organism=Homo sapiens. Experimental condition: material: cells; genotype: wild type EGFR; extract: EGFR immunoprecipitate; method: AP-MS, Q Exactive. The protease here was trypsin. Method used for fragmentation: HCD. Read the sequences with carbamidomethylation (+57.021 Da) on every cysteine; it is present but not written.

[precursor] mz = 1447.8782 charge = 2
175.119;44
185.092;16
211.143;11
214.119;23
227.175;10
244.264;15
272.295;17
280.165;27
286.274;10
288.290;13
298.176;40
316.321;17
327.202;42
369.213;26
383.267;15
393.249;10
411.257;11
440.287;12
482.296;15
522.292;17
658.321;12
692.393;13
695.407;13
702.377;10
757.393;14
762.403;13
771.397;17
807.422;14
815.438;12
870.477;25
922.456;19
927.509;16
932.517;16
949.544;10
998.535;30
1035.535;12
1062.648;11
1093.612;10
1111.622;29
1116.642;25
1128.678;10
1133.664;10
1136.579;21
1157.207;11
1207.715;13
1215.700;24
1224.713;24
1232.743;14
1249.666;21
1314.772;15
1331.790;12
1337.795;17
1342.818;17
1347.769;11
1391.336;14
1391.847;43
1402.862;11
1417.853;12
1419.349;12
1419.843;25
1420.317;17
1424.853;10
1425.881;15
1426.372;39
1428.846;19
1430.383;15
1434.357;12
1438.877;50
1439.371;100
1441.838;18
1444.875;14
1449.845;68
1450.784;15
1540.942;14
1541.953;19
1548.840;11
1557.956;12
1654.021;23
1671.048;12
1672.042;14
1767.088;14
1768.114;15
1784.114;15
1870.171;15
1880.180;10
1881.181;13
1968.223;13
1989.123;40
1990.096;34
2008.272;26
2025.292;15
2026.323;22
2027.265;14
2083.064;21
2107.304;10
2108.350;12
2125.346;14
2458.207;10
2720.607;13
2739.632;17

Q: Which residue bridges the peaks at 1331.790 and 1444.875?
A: With a residue mass of 113.084, leucine or isoleucine (L/I) matches the gap of 113.085.

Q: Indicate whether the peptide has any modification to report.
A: No modification to report.

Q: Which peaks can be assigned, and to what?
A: y1 175.119, PS internal 185.092, b2 211.143, LL internal 227.175, b3-H2O 280.165, b3 298.176, PSIA internal 369.213, a4 383.267, b4-H2O 393.249, b4 411.257, b5 482.296, y6-NH3 762.403, b8 771.397, b9 870.477, b10 927.509, y8-NH3 932.517, y8 949.544, b11 998.535, b12-H2O 1093.612, b12 1111.622, y10-NH3 1116.642, y10 1133.664, y11-NH3 1215.700, b13 1224.713, y11 1232.743, y12-NH3 1314.772, y12 1331.790, b14 1337.795, y26++ 1342.818, y27++ 1391.336, y27++ M+1 1391.847, p-H2O++ 1438.877, p-NH3++ 1439.371, y13 1444.875, y14-NH3 1540.942, y14-NH3 M+1 1541.953, y14 1557.956, y15-NH3 1654.021, y15 1671.048, y15 M+1 1672.042, y16-NH3 1767.088, y16 1784.114, y17-NH3 1880.180, y17-NH3 M+1 1881.181, y18 1968.223, y19-NH3 2008.272, y19 2025.292, y20-NH3 2107.304, b27 2720.607

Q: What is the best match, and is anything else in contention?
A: IPSIATGMVGALLLLLVVALGIGLFMRR
Estimated confidence: 0.99
Alternatives: none close